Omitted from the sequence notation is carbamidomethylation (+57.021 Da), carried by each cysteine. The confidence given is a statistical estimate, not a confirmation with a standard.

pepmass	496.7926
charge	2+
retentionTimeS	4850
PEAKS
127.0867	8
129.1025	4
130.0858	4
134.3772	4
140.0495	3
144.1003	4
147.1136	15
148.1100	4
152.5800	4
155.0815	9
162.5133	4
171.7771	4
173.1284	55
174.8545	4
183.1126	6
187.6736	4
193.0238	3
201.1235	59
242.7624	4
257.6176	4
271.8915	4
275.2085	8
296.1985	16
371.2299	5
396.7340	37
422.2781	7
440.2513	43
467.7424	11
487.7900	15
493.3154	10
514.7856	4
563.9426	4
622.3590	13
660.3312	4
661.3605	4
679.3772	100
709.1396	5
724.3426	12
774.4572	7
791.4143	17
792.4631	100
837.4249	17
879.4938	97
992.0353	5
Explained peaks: 129.1025 [y(1)-H2O]; 130.0858 [y(1)-NH3]; 147.1136 [y(1)]; 173.1284 [a(2)]; 183.1126 [b(2)-H2O]; 201.1235 [b(2)]; 275.2085 [y(2)]; 296.1985 [b(3)-H2O]; 371.2299 [b(4)]; 396.7340 [y(7)²⁺]; 422.2781 [y(3)]; 440.2513 [y(8)²⁺]; 487.7900 [precursor-H2O²⁺]; 493.3154 [y(4)]; 622.3590 [y(5)]; 661.3605 [y(6)-H2O]; 679.3772 [y(6)]; 774.4572 [y(7)-H2O]; 792.4631 [y(7)]; 879.4938 [y(8)]
Call: LSLGEAFKK, probability 99%
Mods: none
Molecular formula: C46H77N11O13
Error: +0.4 ppm
Backbone bonds with an ion: 8 of 8
From protein: Cytochrome b-c1 complex subunit 1, mitochondrial (COR1, P07256)
Protein's organism: Saccharomyces cerevisiae
Observed mass: 991.571 Da
Order taken from the database: none

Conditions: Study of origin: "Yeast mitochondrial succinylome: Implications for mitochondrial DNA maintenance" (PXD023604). The sample derives from Saccharomyces cerevisiae. The study maps lysine succinylation of proteins in purified mitochondria of Saccharomyces cerevisiae. Mitoplasts from wild type and an LSC1 deletion strain (succinyl-CoA ligase subunit) were analysed in biological triplicates, with anti-succinyllysine enrichment and a protein background aliquot. Sample details: material: mitochondria (mitoplasts); genotype: wild type; extract: anti-succinyllysine enrichment. Protease for the digest: trypsin. Spectra from LTQ Orbitrap Elite, fragmentation method HCD.